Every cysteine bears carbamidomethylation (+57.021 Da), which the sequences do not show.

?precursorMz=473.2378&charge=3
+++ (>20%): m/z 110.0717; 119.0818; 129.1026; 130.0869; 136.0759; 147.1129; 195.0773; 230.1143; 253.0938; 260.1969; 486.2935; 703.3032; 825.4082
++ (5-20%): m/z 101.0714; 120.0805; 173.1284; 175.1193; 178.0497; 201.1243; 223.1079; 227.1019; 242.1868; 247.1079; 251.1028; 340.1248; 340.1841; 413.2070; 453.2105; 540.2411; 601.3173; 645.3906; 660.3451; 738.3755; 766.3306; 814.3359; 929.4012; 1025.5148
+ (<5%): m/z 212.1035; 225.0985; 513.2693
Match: TQYSLSHDPELK (99%)
Modifications: none
Calculated mass: 1416.6885 Da
Backbone bonds with an ion: 8 of 11
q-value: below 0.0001
Order not fixed by the main ion series: T1-Q2, S4-L5, P9-E10
Fragment assignments: [(147.1129, "y1+"), (260.1969, "y2+"), (486.2935, "y4+"), (601.3173, "y5+"), (738.3755, "y6+"), (825.4082, "y7+"), (413.2070, "y7++"), (1025.5148, "y9+"), (513.2693, "y9++"), (230.1143, "b2+"), (129.1026, "y1-H2O+"), (130.0869, "y1-NH3+"), (242.1868, "y2-H2O+"), (212.1035, "b2-H2O+"), (173.1284, "internal SL-CO"), (201.1243, "internal SL"), (223.1079, "internal YS-CO"), (225.0985, "internal SH"), (227.1019, "internal PE"), (251.1028, "internal YS"), (253.0938, "internal HD"), (340.1248, "internal SHD"), (340.1841, "internal PEL"), (453.2105, "internal LSHD"), (101.0714, "Q immonium"), (110.0717, "H immonium"), (136.0759, "Y immonium")]

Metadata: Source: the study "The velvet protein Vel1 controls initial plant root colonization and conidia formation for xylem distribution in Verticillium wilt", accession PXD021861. The sample is from Verticillium dahliae JR2. The study characterises the four velvet proteins of the plant-pathogenic fungus Verticillium dahliae (Vel1, Vel2, Vel3, Vos1) in development, secondary metabolism and tomato infection. For the proteomics part, GFP-tagged velvet proteins were affinity-purified from vegetative mycelium with GFP-Trap beads and compared with free GFP and wild-type controls to find interaction partners. Sample details: strain: JR2; material: mycelium; medium: potato dextrose medium; time: 72 h growth; extract: GFP-Trap affinity pull-down. Protease used: trypsin. Measurements were performed with Q Exactive HF as the instrument. Charge deconvolution was applied to those fragments whose charge was readable.